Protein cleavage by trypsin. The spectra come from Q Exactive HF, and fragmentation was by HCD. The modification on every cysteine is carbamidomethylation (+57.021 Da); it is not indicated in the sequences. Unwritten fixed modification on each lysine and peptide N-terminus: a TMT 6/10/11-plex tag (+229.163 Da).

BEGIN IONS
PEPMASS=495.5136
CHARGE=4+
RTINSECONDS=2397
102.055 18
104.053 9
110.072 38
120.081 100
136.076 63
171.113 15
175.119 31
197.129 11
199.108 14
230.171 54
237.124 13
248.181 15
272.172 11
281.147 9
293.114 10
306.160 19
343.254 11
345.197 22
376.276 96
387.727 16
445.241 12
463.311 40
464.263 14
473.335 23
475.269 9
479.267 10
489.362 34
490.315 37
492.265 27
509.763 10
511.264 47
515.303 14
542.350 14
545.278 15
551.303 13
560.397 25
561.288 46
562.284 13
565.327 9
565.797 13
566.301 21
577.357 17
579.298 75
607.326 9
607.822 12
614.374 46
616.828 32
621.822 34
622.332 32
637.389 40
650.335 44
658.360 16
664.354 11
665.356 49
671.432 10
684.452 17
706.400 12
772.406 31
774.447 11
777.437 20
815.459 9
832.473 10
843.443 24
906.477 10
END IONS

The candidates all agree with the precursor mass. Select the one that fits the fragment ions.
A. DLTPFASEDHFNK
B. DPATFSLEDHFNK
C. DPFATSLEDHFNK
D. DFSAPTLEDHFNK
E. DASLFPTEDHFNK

D, i.e. DFSAPTLEDHFNK. b and y ions matched: 8 for A, 9 for B, 9 for C, 14 for D and 8 for E.

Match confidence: confident
Matched peaks:
m/z 120.081: immonium F
m/z 376.276: y1
m/z 579.298: b3
m/z 230.171: intact tag
m/z 665.356: y9 2+
m/z 561.288: b3-H2O
m/z 650.335: b4
m/z 637.389: y3
m/z 110.072: immonium H
m/z 490.315: y2
m/z 616.828: y8 2+
m/z 492.265: b2
m/z 345.197: b1
m/z 566.301: y7 2+
m/z 102.055: immonium E
m/z 387.727: y4 2+
m/z 171.113: int. PT-CO
m/z 199.108: int. PT
m/z 551.303: a3
m/z 607.822: y8-H2O 2+
m/z 445.241: y5 2+
m/z 774.447: y4
m/z 509.763: y6 2+